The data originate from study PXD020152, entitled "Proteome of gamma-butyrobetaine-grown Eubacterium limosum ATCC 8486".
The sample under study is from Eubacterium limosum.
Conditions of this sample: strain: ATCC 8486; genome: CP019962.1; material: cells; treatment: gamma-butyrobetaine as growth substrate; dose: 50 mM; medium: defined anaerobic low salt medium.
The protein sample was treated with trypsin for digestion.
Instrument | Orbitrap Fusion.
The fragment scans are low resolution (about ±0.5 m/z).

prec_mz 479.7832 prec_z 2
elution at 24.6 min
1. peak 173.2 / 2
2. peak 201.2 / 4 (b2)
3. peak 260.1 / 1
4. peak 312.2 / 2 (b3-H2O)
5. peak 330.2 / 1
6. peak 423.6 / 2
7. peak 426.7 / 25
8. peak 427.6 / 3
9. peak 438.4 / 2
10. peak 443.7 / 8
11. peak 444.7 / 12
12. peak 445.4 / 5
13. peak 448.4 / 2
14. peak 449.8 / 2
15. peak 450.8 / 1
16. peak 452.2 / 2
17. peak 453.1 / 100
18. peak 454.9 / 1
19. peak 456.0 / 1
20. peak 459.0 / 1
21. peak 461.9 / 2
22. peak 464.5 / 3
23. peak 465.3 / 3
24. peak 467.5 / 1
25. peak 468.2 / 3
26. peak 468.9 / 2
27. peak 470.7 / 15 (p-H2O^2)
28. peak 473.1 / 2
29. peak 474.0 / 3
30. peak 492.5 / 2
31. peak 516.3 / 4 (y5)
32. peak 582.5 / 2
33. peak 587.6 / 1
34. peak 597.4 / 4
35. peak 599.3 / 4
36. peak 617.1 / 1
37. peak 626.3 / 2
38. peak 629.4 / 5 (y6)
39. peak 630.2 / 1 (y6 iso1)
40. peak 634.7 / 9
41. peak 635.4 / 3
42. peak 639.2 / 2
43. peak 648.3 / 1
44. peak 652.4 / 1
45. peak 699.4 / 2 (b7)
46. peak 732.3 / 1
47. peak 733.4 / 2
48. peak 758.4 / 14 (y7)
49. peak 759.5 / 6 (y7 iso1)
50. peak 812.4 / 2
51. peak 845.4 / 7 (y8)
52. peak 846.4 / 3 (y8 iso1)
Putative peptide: ISEINAAIK
Confidence in the match: confident
PTMs: none; Precursor error: +2.4 ppm; Bond coverage: 5 of 8; Source protein: Bacteriophage T5 Orf172 DNA-binding domain-containing protein (B2M23_11170, A0AAC9QV25); Protein's organism: Eubacterium limosum; Order not shown by the fragments: N5-A7, I8-K9